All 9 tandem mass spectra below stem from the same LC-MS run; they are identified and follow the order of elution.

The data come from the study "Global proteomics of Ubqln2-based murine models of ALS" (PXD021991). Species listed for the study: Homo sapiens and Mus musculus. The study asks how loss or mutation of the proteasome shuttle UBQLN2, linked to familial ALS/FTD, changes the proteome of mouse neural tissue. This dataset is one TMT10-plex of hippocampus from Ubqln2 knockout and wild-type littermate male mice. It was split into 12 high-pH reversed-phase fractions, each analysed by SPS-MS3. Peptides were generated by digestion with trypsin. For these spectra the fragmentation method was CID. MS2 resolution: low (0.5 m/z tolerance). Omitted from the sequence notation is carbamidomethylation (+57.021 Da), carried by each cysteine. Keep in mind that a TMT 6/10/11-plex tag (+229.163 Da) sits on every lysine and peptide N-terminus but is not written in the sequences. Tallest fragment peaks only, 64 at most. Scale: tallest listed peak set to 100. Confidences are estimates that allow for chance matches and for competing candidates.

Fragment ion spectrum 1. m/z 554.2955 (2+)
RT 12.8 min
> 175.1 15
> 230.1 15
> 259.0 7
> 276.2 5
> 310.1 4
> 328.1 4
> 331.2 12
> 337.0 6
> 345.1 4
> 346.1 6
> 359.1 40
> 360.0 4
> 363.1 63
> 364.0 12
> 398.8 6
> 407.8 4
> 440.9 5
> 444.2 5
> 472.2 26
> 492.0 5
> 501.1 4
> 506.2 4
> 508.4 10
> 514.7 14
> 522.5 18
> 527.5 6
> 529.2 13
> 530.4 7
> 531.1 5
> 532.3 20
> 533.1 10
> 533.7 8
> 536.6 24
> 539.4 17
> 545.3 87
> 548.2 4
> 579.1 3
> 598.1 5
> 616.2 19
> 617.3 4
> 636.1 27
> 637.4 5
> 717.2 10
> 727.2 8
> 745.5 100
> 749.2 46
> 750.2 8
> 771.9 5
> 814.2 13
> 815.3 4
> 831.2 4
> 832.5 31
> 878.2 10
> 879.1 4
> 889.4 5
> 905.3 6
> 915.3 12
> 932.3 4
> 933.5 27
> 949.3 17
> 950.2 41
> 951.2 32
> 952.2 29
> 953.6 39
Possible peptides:
1. ELGSESTR | 99%
Monoisotopic mass: 1106.5771 Da; From protein: [F-actin]-monooxygenase MICAL3 (Mical3, Q8CJ19); Measured neutral mass: 1106.576 Da
Peak labels:
ion	m/z
y1	175.1
y2	276.2
y3	363.1
y5	579.1
y6	636.1
y7	749.2
b1	359.1
b2	472.2
b3	529.2
b4	616.2
b6	832.5
b7	933.5
y2-NH3	259.0
y3-H2O	345.1
y3-NH3	346.1
b5-H2O	727.2
b6-H2O	814.2
b7-H2O	915.3
a1	331.2
a2	444.2
a5	717.2
a7	905.3
precursor-H2O^2	545.3
b1 isotope	360.0
y3 isotope	364.0
b4 isotope	617.3
y7 isotope	750.2
b6-H2O isotope	815.3

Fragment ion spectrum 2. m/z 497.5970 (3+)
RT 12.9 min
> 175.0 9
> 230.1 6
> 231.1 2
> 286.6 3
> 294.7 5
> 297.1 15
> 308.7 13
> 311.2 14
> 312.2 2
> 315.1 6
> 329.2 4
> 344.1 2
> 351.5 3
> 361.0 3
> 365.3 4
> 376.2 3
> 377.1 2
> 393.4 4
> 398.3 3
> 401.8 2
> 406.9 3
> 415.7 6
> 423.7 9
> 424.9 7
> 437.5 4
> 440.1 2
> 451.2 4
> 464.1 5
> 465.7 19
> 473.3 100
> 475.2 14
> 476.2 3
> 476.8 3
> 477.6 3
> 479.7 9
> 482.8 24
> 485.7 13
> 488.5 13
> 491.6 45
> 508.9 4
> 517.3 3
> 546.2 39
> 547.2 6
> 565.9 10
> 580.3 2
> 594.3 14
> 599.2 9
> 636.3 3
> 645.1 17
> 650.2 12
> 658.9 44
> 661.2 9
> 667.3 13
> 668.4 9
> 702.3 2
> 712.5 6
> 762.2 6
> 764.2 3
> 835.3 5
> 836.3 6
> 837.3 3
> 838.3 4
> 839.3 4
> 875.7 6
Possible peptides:
1. RTELTDANGER | 99%
Monoisotopic mass: 1489.7688 Da; Measured neutral mass: 1489.769 Da
Peak labels:
ion	m/z
y1	175.0
y3	361.0
y4	475.2
y5	546.2
y6	661.2
y7	762.2
b3^2	308.7
b5^2	415.7
b6^2	473.3
b8^2	565.9
b9^2	594.3
b10^2	658.9
y3-NH3	344.1
b3-NH3	599.2
b10-NH3^2 or b10-H2O^2	650.2
precursor-H2O^3	491.6
y4 isotope	476.2
y5 isotope	547.2

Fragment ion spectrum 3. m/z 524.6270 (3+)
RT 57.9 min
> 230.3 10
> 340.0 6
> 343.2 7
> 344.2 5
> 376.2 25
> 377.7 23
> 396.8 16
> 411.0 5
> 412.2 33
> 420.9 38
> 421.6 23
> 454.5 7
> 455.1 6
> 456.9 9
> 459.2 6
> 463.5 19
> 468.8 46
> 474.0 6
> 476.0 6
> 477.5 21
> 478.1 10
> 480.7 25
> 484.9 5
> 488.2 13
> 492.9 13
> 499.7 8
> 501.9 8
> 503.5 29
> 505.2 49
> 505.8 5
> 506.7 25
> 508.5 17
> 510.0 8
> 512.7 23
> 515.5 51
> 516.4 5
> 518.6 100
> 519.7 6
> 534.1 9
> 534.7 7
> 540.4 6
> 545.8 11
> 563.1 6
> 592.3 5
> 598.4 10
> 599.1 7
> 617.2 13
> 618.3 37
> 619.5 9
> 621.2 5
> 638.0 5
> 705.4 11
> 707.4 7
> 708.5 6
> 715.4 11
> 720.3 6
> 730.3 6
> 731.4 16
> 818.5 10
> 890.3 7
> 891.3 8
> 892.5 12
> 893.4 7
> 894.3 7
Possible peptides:
1. EEEHSLLEK | 99%
Monoisotopic mass: 1570.8608 Da; From protein: Nephrocystin-1 (Nphp1, Q9QY53); Measured neutral mass: 1570.859 Da
Peak labels:
ion	m/z
y1	376.2
y2	505.2
y3	618.3
y4	731.4
y5	818.5
b2	488.2
b3	617.2
b4^2	377.7
b5^2	420.9
b5-H2O^2	412.2
b6-H2O^2	468.8
y6^2 or b6^2	478.1
y8-H2O^2 or b8^2	598.4
precursor-H2O^3	518.6

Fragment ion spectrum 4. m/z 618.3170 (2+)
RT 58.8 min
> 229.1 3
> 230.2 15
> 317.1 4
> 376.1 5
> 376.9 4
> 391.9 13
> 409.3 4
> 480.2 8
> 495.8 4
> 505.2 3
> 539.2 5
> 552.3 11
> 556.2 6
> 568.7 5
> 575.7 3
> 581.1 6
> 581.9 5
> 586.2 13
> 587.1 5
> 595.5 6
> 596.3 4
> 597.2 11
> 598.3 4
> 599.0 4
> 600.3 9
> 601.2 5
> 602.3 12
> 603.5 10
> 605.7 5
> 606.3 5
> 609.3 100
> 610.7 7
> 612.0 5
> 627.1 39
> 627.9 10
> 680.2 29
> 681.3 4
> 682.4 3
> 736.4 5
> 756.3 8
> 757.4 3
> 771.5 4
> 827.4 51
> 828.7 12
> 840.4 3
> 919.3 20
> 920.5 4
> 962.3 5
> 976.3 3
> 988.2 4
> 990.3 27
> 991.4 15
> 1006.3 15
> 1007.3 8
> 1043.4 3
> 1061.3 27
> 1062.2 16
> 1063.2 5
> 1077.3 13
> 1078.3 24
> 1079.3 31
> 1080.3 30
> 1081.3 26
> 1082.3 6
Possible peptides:
1. SYEAFYAR | 99%
Monoisotopic mass: 1234.6185 Da; Measured neutral mass: 1234.619 Da
Peak labels:
ion	m/z
y3	409.3
y4	556.2
y5	627.1
y6	756.3
y7	919.3
b1	317.1
b2	480.2
b4	680.2
b5	827.4
b6	990.3
b7	1061.3
y2-NH3	229.1
y4-NH3	539.2
b7-H2O	1043.4
a3	581.1
y5 isotope	627.9
b4 isotope	681.3
y6 isotope	757.4
y7 isotope	920.5
b6 isotope	991.4
b7 isotope	1062.2

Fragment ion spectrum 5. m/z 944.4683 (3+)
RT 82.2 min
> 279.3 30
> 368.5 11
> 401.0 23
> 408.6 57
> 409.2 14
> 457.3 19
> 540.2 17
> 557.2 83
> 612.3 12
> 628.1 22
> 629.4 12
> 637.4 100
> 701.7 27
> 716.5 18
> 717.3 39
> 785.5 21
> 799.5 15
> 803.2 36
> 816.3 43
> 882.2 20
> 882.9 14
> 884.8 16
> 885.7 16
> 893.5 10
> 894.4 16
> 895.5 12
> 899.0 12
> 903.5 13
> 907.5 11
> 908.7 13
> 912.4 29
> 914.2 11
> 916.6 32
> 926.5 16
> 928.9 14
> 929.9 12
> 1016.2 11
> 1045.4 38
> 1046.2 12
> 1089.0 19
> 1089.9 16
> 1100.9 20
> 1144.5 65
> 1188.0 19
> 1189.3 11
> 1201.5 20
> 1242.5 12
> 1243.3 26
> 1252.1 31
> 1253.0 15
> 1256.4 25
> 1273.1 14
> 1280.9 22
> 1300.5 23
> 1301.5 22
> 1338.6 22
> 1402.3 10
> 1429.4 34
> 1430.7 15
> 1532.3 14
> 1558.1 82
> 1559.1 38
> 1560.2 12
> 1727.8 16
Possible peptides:
1. VQTASSIEVGVEEPASSDSGDERPR | 99%
Monoisotopic mass: 2830.3784 Da; From protein: Serine/threonine-protein kinase WNK2 (Wnk2, Q3UH66); Measured neutral mass: 2830.383 Da
Peak labels:
ion	m/z
y4	557.2
y7	816.3
y7^2	408.6
y12^2	637.4
y13^2	701.7
y23^2	1188.0
y24^2	1252.1
b4	629.4
b6	803.2
b7	916.6
b8	1045.4
b9	1144.5
b10	1201.5
b11	1300.5
b12	1429.4
b16^2	907.5
b23^2	1280.9
y8-NH3	914.2
y12-NH3	1256.4
y17-H2O^2	884.8
b4-NH3	612.3
b3-H2O or y4-NH3	540.2
b8 isotope	1046.2
b11 isotope	1301.5

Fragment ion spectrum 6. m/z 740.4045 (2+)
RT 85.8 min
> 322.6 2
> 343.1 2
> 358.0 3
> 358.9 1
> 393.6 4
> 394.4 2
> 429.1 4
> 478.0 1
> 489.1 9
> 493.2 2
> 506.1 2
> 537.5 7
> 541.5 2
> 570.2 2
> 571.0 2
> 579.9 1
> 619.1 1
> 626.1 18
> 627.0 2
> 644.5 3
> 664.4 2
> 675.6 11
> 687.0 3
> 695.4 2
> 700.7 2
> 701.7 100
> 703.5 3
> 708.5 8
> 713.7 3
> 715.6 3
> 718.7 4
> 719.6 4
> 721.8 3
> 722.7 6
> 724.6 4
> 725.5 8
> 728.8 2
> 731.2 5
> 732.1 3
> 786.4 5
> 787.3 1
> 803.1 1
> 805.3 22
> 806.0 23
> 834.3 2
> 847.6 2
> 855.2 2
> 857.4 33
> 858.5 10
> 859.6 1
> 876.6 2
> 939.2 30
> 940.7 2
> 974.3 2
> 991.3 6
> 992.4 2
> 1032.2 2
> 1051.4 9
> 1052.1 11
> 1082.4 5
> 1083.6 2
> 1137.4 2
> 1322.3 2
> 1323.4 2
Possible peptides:
1. LYLQEDSNLR | 90%
Monoisotopic mass: 1478.7932 Da; From protein: NACHT and WD repeat domain-containing protein 2 (Nwd2, Q6P5U7); Measured neutral mass: 1478.794 Da
Peak labels:
ion	m/z
y4	489.1
b1	343.1
b6	991.3
b6 isotope	992.4

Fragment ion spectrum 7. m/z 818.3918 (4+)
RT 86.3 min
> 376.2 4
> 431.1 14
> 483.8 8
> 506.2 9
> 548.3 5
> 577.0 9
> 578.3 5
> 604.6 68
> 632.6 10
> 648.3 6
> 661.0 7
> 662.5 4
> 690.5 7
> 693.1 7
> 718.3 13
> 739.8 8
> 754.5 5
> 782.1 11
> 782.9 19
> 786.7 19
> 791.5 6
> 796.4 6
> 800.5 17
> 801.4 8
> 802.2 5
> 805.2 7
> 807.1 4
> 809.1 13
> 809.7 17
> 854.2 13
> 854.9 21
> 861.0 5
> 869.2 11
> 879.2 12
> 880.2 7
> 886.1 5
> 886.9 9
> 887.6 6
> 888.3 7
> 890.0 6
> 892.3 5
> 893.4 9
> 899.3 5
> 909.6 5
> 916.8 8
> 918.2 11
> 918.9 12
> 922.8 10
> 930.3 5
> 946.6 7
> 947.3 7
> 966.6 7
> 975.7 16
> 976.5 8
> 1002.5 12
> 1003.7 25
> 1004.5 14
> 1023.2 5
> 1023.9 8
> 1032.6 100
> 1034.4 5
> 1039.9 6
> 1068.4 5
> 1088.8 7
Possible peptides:
1. GSAFTSVSQLGGGGGAGTAGTAGGSGGGQTAASDER | 90%
Monoisotopic mass: 3269.5348 Da; From protein: PR domain zinc finger protein 8 (Prdm8, Q8BZ97); Measured neutral mass: 3269.538 Da
Peak labels:
ion	m/z
y4	506.2
y6	648.3
y21^2	890.0
y22^2	918.9
y24^2	975.7
y26^2	1032.6
b10^2	604.6
b22-H2O^2	1002.5

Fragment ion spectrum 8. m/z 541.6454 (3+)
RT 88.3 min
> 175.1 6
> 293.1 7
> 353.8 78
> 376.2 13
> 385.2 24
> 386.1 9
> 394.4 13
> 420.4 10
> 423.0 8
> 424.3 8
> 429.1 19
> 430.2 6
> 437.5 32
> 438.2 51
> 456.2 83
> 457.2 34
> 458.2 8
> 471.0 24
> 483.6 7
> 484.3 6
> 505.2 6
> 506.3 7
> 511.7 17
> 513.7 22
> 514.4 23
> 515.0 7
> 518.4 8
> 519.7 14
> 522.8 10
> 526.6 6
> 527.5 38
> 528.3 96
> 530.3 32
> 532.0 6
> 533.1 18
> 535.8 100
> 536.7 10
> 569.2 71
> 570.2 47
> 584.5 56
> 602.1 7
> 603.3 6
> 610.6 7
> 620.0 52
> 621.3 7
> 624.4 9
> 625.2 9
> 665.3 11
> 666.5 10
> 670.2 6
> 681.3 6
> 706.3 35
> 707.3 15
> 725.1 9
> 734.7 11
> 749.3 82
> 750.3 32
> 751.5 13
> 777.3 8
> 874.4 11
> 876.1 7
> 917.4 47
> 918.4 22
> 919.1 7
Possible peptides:
1. VQYEPAHLAPLR | 99%
Monoisotopic mass: 1621.9143 Da; Measured neutral mass: 1621.914 Da
Peak labels:
ion	m/z
y1	175.1
y3	385.2
y4	456.2
y5	569.2
y6	706.3
y6^2	353.8
y7	777.3
y8	874.4
y8^2	437.5
b4	749.3
b6	917.4
b7^2	527.5
b8^2	584.5
b9^2	620.0
b11^2	725.1
precursor-H2O^3	535.8
y6 isotope	707.3
b4 isotope	750.3
b6 isotope	918.4

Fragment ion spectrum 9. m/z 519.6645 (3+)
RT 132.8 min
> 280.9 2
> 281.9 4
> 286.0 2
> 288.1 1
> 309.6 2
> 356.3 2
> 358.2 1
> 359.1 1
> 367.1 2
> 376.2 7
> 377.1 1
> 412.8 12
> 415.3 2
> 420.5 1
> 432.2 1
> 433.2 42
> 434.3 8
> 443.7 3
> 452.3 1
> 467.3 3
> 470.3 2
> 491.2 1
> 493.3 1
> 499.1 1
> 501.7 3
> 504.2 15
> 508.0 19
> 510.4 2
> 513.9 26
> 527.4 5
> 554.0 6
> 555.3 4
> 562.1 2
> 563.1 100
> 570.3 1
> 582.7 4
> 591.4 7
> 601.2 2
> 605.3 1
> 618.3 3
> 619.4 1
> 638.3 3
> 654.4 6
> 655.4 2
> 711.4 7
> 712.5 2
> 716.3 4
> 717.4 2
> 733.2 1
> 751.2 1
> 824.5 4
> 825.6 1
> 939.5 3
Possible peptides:
1. VIIVGLDNAGK | 99%
Monoisotopic mass: 1555.9703 Da; Measured neutral mass: 1555.972 Da
Peak labels:
ion	m/z
y1	376.2
y2	433.2
y3	504.2
y4	618.3
y4^2	309.6
y8^2	501.7
b3	555.3
b4	654.4
b5	711.4
b6	824.5
b6^2	412.8
b7	939.5
b9^2	563.1
b10^2	591.4
y5-NH3	716.3
precursor-H2O^3	513.9
y1 isotope	377.1
y2 isotope	434.3
b4 isotope	655.4
b5 isotope	712.5
y5-NH3 isotope	717.4
b6 isotope	825.6